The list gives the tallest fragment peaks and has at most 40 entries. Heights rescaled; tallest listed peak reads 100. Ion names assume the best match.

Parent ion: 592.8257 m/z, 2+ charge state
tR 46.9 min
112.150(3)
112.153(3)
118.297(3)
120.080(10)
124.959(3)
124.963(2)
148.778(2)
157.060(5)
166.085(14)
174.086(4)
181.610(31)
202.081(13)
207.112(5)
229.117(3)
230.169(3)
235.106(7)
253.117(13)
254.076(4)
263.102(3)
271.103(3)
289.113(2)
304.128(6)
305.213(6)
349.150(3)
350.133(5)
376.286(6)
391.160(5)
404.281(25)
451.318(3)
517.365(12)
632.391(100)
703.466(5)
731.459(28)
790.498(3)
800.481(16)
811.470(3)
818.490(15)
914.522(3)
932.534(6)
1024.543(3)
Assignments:
120.080  Imm-F
166.085  y1
174.086  SN-CO internal
202.081  SN internal
229.117  LD internal
235.106  y2-H2O
253.117  y2
271.103  SNS-H2O internal
289.113  SNS internal
305.213  intact tag
349.150  y3-H2O
350.133  y3-NH3
376.286  a1
404.281  b1
517.365  b2
632.391  b3
703.466  a4
731.459  b4
790.498  a5
800.481  b5-H2O
818.490  b5
914.522  b6-H2O
932.534  b6
Sequences that fit:
* (+304.21)-VLDVSNSF - 0.99
Mods: a TMTpro tag on the N-terminus | Formula: C47[13C]7H86N10[15N]2O17 | Precursor error: -3.5 ppm | Cleavages seen: 7 of 7 | Species: Homo sapiens | Stretches of unproven order: none

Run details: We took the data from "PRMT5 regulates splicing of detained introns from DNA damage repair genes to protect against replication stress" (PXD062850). Organism(s): Homo sapiens. Experimental condition: material: Merkel cell carcinoma cells. enzyme=trypsin. Mass spectrometer Orbitrap Eclipse, fragmentation HCD.